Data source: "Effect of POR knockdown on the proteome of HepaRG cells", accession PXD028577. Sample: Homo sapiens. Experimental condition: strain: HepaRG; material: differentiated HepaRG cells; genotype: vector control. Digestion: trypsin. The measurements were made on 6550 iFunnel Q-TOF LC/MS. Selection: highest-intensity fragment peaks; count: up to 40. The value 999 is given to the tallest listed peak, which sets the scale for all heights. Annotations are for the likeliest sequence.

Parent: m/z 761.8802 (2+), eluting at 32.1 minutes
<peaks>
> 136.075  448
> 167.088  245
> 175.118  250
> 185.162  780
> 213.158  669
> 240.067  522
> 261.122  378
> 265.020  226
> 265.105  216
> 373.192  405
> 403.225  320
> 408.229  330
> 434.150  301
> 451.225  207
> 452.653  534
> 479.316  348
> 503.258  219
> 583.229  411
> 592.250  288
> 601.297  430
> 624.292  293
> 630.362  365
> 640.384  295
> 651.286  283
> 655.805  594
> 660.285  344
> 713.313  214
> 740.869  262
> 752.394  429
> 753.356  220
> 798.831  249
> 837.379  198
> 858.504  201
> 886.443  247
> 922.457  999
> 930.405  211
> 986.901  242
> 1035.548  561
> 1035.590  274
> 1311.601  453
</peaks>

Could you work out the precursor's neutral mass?
1521.746 Da; that is (m/z − 1.00728) times 2.

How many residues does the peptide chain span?
12 residues in total.

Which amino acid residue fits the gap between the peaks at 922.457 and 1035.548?
Spacing 113.091 -> leucine or isoleucine (L/I), residue mass 113.084.

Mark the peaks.
- 136.075: immonium Y
- 175.118: y1+
- 185.162: a2+
- 213.158: b2+
- 373.192: b3+
- 403.225: y3+
- 601.297: b5+
- 630.362: y5+
- 655.805: y10++
- 753.356: precursor-NH3++
- 922.457: y7+
- 1035.548: y8+

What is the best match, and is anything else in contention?
#1 VIC[+57.0215]DIYENLDLR 99%

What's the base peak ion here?
Identity of m/z 922.457: y7+ - the last 7 residues (YENLDLR), charge 1+.

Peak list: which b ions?
b2, b3 and b5.